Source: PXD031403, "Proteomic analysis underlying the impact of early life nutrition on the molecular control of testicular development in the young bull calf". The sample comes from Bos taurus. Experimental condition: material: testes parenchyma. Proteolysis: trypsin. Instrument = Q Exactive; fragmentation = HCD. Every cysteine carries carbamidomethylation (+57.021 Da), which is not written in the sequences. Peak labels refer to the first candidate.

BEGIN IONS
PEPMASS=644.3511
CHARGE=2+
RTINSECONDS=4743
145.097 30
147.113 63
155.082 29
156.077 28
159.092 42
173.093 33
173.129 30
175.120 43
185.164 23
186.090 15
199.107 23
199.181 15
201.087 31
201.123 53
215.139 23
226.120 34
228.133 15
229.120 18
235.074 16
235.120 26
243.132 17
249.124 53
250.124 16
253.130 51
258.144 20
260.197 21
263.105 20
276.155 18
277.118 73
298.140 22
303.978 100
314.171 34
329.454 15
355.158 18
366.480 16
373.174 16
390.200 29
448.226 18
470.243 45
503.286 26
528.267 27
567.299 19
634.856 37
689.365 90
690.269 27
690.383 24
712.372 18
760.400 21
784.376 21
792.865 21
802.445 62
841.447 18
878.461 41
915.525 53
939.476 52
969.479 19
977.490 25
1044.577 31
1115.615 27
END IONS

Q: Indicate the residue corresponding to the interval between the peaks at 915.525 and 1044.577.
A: The residue matching the gap of 129.052 is glutamate (E), residue mass 129.043.

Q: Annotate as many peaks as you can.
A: 147.113 -> y1 | 276.155 -> y2 | 390.200 -> y3 | 503.286 -> y4 | 689.365 -> y5 | 802.445 -> y6 | 915.525 -> y7 | 1044.577 -> y8 | 1115.615 -> y9 | 173.093 -> b2 | 373.174 -> b4 | 258.144 -> y2-H2O | 155.082 -> b2-H2O | 226.120 -> b3-H2O | 355.158 -> b4-H2O | 145.097 -> a2 | 314.171 -> int(AEL) | 159.092 -> Imm-W

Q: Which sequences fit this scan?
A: ATAELIWLNEK
Est. probability: 0.99

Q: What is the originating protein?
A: Microtubule actin crosslinking factor 1 (MACF1, A0AAA9T0L5), residues 721 to 731.

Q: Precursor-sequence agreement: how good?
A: m/z (calc) = 644.3508; error = +0.5 ppm.

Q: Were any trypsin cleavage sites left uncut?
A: No missed sites.

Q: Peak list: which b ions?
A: b2 and b4.